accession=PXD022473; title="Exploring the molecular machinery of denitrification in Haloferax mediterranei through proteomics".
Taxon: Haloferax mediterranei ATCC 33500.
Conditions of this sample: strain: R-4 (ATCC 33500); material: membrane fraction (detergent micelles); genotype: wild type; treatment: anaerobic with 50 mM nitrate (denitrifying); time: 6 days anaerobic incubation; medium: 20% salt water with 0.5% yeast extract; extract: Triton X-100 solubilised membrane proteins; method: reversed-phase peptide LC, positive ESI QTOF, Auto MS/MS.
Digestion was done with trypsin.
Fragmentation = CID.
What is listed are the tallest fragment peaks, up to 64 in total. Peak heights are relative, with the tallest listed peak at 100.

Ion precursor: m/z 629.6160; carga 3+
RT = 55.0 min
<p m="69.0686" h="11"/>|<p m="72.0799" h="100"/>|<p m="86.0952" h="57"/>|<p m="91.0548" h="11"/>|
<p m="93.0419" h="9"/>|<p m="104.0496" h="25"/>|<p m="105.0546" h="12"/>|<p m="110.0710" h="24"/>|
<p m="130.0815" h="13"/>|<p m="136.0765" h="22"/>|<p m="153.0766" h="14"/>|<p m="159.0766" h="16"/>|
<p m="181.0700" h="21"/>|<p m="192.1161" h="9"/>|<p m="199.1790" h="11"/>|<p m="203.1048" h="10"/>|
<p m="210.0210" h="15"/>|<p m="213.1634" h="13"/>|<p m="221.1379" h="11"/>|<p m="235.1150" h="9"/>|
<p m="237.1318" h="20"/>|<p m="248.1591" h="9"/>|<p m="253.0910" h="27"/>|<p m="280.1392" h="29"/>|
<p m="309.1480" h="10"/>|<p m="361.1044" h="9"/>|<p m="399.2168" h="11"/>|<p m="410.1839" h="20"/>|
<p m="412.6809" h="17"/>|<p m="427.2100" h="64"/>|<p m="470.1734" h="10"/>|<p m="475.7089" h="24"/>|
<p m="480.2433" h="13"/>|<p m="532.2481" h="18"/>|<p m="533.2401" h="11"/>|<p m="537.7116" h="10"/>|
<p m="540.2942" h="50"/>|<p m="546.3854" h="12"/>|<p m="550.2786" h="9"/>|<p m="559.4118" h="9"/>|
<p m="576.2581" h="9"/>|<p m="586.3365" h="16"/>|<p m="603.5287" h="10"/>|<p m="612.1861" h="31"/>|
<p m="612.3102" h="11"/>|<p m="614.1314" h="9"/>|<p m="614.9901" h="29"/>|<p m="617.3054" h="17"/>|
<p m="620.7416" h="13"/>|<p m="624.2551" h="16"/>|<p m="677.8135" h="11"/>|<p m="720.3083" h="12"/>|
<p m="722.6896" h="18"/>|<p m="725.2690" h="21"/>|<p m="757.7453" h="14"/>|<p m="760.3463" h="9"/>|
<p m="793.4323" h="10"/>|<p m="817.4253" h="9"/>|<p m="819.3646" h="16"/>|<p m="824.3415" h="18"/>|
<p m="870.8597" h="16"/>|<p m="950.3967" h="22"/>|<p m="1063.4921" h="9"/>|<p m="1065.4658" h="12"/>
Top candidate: HDDEDIVIMSDHGFEK (99%)
Mods: none; Monoisotopic mass: 1885.8152 Da; Precursor mass error: +5.8 ppm; Matched intensity: 40%; Protein: Nucleotide pyrophosphatase (HFX_1590, I3R4Y6); Organism: Haloferax mediterranei; Order not fixed by the main ion series: H1-D2, E4-D5, S10-D11, G13-E15
Annotation: 72.0799 [V immonium] | 86.0952 [L/I immonium] | 110.0710 [H immonium] | 253.0910 [b2] | 410.1839 [y7 2+] | 412.6809 [b7 2+] | 475.7089 [y8 2+] | 480.2433 [y4] | 532.2481 [y9 2+] | 612.1861 [b5] | 617.3054 [y5] | 725.2690 [b6] | 760.3463 [y13 2+] | 819.3646 [y7] | 824.3415 [b7] | 870.8597 [b15 2+] | 950.3967 [y8] | 1063.4921 [y9]